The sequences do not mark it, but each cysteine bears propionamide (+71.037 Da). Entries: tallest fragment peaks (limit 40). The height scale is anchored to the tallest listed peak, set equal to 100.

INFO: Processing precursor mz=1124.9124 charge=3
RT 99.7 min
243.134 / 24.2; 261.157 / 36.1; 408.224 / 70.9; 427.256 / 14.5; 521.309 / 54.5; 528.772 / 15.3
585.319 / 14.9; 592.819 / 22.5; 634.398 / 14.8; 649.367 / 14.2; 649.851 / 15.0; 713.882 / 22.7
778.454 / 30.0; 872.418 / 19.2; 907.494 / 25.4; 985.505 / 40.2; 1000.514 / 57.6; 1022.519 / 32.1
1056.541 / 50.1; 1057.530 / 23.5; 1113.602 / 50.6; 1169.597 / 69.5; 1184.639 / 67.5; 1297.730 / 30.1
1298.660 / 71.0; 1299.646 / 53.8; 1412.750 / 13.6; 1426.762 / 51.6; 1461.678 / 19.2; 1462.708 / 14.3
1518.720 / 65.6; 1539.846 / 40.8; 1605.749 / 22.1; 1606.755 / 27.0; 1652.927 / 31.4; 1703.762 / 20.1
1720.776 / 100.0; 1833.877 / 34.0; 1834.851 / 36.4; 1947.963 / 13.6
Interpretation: KPPTFGDASVIALELLNSGYEFDEGSIIFNK at M+1
Assignment confidence: uncertain, 45%
Lower-ranked matches: KPPTFGDASVIALELLN[Deamidated]SGYEFDEGSIIFNK [uncertain, 45%]
The 1 Da shift has two readings: isotope or deamidation.
Protein match: ATP synthase F(1) complex subunit gamma, mitochondrial (ATP5F1C, P36542) | Location: 159-189 | Measured neutral mass: 3371.715 Da (M+1 peak)
Explained peaks under the best match: 243.134 [LE internal]; 261.157 [y2]; 408.224 [y3]; 427.256 [IALE internal]; 521.309 [y4]; 592.819 [b12^2]; 634.398 [y5]; 649.367 [b13^2]; 713.882 [b14^2]; 778.454 [y7]; 907.494 [y8]; 1000.514 [b10]; 1022.519 [y9]; 1113.602 [b11]; 1169.597 [y10]; 1184.639 [b12]; 1297.730 [b13]; 1426.762 [b14]; 1461.678 [y12]; 1518.720 [y13]; 1539.846 [b15]; 1605.749 [y14]; 1606.755 [y14 iso1]; 1652.927 [b16]

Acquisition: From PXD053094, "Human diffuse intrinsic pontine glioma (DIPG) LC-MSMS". The sample material stems from Homo sapiens. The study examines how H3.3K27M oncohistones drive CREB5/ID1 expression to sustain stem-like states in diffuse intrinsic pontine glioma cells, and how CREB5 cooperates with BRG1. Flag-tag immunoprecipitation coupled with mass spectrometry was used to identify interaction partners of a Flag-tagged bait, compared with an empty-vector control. Recorded for this sample: material: anti-Flag immunoprecipitate from whole-cell lysate; extract: Flag affinity pull-down, SDS-PAGE gel bands. Enzyme: trypsin. Peptides were fragmented with HCD and the spectra were recorded on Q Exactive HF.